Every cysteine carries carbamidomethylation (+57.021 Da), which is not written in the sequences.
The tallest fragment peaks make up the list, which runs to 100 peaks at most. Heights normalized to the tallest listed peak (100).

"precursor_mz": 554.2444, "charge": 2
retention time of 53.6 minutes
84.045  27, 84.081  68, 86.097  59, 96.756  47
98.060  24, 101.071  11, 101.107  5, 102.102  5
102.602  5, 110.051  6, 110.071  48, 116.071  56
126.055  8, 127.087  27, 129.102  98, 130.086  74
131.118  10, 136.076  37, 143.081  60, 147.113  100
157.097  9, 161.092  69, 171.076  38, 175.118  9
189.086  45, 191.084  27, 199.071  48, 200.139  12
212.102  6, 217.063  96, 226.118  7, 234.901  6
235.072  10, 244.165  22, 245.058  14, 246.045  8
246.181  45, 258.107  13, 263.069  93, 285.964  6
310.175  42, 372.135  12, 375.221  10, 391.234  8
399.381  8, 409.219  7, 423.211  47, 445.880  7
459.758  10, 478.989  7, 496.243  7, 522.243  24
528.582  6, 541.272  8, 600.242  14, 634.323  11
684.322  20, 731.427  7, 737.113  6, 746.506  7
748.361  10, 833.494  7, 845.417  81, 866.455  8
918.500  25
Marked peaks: 147.113 (y1 +K), 246.181 (y2 +V), 375.221 (y3 +E), 634.323 (y5 +CV), 748.361 (y6 +N), 845.417 (y7 +P), 423.211 (y7^2), 263.069 (b2 +M(+15.99)D), 129.102 (y1-H2O), 130.086 (y1-NH3), 199.071 (b2-CH4SO), 245.058 (b2-H2O), 235.072 (a2), 522.243 (p-CH4SO^2), 372.135 (internal-PNC), 600.242 (internal-PNCVE), 84.045 (immonium E-H2O), 84.081 (immonium K-NH3), 101.107 (immonium K)
Interpretation: M(+15.99)DPNCVEVK
Certainty: 99%
Modifications: oxidation on M1
Calculated mass: 1106.4736 Da
Precursor mass error: +0.6 ppm
Explained intensity: 45%
From protein: Uncharacterized protein (TRIADDRAFT_32264, B3SAJ0)
Observed mass: 1106.474 Da

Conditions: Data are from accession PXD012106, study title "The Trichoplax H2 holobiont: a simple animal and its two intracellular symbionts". The material is from Trichoplax sp. H2. Experimental condition: material: whole animals. The sample was digested using trypsin. Tandem mass spectra were obtained on Q Exactive by means of HCD fragmentation.